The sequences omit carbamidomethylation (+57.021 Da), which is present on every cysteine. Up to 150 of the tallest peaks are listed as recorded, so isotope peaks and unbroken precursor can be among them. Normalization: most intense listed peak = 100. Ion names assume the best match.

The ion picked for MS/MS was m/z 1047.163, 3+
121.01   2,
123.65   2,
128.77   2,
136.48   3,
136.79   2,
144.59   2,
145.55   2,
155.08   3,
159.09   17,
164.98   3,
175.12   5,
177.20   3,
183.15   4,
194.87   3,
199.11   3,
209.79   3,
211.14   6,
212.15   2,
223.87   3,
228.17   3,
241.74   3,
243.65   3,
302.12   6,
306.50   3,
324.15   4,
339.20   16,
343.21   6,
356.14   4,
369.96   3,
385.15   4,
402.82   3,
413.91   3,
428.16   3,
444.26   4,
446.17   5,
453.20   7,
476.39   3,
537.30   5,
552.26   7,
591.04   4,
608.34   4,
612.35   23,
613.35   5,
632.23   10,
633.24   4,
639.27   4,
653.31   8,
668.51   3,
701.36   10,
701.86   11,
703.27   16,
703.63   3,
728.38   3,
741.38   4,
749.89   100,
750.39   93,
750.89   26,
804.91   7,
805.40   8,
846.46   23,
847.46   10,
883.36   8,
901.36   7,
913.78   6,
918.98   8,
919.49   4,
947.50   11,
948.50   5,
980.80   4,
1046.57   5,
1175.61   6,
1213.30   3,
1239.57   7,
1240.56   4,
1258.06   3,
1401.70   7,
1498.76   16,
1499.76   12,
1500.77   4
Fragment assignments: y1 +R = 175.12, y3 +PA = 343.21, y4 +T = 444.26, y6 +PA = 612.35, y8 +PH = 846.46, y9 +T = 947.50, y11 +EV = 1175.61, y13 +PE = 1401.70, y13++ = 701.36, y14 +P = 1498.76, y14++ = 749.89, y17++ +PLQ = 918.98, y15-H2O++ = 804.91, y15-NH3++ = 805.40, b3-H2O = 385.15, internal PG = 155.08, internal PL-CO = 183.15, internal PT = 199.11, internal PL = 211.14, internal PGM[Oxidation] = 302.12, internal PPE = 324.15, internal PLQ = 339.20, internal PEE = 356.14, internal PGM[Oxidation]GS = 446.17, internal PPEE = 453.20, internal PTPLQ = 537.30, internal PPEEV = 552.26, internal PPEEVT = 653.31, imm W = 159.09, internal PL M+1 = 212.15, y6 M+1 = 613.35, y13++ M+1 = 701.86, y14++ M+1 = 750.39, y14++ M+2 = 750.89, y8 M+1 = 847.46, y17++ M+1 = 919.49, y9 M+1 = 948.50, y14 M+1 = 1499.76, y14 M+2 = 1500.77
First choice: ESWPGM[Oxidation]GSGEAPTPLQPPEEVTPHPATPAR
ID confidence: 90%
PTMs: oxidation on M6; Formula: C137H207N37O46S; Calculated mass: 3138.4717 Da; Share of listed intensity explained: 76%; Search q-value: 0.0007; Protein: Kinesin-like protein KIF1C (KIF1C, O43896); Location: 989-1018; Taxon: Homo sapiens; Precursor neutral mass: 3138.467 Da

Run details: Proteins were proteolysed with trypsin. Data were collected on Orbitrap Fusion.